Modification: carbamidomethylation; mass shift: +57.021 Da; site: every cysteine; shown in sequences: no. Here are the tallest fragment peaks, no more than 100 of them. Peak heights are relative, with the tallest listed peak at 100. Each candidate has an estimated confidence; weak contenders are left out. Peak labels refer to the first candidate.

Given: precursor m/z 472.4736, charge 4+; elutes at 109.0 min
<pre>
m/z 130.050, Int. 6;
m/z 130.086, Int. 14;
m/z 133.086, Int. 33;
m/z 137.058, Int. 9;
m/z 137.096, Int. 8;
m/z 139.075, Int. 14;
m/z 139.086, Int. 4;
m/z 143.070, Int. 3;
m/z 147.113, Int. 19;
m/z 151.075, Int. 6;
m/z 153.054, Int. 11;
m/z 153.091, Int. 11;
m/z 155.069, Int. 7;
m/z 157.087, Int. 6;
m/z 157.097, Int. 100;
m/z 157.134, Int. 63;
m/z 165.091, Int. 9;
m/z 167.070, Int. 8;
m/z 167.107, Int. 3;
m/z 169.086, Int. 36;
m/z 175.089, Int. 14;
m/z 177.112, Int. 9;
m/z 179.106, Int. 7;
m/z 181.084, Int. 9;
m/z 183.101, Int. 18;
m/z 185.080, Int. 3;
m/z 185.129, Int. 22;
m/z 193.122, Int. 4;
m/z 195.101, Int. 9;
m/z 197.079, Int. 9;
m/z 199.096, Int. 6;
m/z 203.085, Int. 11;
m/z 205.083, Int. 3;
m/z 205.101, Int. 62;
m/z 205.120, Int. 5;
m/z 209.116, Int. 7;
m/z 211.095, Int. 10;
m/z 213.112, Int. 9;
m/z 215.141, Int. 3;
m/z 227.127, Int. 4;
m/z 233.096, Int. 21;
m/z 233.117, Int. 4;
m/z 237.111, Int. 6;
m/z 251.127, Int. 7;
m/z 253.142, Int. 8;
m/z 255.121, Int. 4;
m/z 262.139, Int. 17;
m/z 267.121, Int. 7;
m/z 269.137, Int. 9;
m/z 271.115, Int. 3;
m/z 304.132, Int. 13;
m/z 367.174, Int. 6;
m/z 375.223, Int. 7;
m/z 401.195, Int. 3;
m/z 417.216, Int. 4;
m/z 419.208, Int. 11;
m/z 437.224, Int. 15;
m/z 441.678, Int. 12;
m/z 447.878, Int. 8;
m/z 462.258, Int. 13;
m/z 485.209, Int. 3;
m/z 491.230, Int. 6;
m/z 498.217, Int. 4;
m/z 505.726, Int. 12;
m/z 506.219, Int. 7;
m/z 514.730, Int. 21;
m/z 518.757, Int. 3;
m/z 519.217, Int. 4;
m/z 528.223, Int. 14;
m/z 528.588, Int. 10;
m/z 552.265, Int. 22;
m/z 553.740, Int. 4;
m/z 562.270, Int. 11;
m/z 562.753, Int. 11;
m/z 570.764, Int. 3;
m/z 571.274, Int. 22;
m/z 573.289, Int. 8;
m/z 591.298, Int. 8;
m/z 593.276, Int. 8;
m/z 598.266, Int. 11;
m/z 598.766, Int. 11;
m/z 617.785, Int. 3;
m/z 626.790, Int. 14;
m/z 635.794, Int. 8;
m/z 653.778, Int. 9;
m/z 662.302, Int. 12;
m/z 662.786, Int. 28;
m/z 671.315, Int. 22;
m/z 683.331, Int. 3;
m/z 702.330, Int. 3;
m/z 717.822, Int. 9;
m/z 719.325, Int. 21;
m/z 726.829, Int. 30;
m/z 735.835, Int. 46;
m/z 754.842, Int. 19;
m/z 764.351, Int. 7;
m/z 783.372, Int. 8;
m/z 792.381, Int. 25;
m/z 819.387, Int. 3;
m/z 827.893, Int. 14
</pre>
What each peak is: none
Top candidate: none found
Measured neutral mass: 1885.865 Da

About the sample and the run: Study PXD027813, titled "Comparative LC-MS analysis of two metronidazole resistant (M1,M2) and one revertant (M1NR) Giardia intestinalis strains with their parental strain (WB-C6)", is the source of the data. Sample: Giardia lamblia ATCC 50803. Proteomic comparison of two UV-mutagenesis-derived, in vitro selected metronidazole-resistant Giardia intestinalis lines (M1, M2) and a spontaneous sensitive revertant (M1NR) with their parental line WB-C6, to find changes underlying metronidazole resistance. Four replicates per line were grown without metronidazole; M1 was also grown with 20 µM metronidazole. The sample: material: trophozoite cells; medium: TYI-S-33; strain: WB-C6; genotype: parental, metronidazole sensitive. The protein sample was treated with trypsin for digestion. Precursors were fragmented using HCD; instrument: Q Exactive Plus.